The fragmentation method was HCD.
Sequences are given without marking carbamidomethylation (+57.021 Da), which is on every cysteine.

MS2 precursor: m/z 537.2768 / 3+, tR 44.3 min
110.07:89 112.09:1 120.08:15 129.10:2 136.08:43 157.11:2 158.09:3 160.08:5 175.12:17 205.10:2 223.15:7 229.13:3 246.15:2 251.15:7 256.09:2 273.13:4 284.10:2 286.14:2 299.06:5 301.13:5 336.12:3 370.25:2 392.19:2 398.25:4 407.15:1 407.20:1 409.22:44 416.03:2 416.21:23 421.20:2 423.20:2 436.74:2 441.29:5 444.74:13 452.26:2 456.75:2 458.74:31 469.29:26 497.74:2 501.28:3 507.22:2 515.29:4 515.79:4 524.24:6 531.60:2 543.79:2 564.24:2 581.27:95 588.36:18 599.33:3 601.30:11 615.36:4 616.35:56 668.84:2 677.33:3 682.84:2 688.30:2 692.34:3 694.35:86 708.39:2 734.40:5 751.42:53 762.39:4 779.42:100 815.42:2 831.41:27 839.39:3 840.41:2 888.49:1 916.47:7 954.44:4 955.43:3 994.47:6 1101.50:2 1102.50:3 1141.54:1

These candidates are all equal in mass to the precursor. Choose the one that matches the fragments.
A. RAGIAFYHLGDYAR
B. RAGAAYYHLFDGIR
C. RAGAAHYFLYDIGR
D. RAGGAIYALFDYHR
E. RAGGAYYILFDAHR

RAGIAFYHLGDYAR (A).

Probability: 0.99
Peak labels: 175.12 -> y1+, 246.15 -> y2+, 409.22 -> y3+, 524.24 -> y4+, 581.27 -> y5+, 694.35 -> y6+, 831.41 -> y7+, 416.21 -> y7++, 994.47 -> y8+, 497.74 -> y8++, 1141.54 -> y9+, 398.25 -> b4+, 469.29 -> b5+, 616.35 -> b6+, 779.42 -> b7+, 916.47 -> b8+, 458.74 -> b8++, 515.29 -> b9++, 543.79 -> b10++, 601.30 -> b11++, 682.84 -> b12++, 157.11 -> y1-H2O+, 158.09 -> y1-NH3+, 229.13 -> y2-NH3+, 392.19 -> y3-NH3+, 507.22 -> y4-NH3+, 564.24 -> y5-NH3+, 677.33 -> y6-NH3+, 407.20 -> y7-H2O++, 452.26 -> b5-NH3+, 599.33 -> b6-NH3+, 762.39 -> b7-NH3+, 370.25 -> a4+, 441.29 -> a5+, 588.36 -> a6+, 751.42 -> a7+, 531.60 -> parent-NH3+++, 223.15 -> int HL-CO, 251.15 -> int HL, 273.13 -> int YH-CO, 286.14 -> int LGD, 301.13 -> int YH, 336.12 -> int GDY, 407.15 -> int GDYA, 423.20 -> int HLGD, 110.07 -> imm. H, 112.09 -> imm. R-NH3, 120.08 -> imm. F, 136.08 -> imm. Y, 515.79 -> b9++ isotope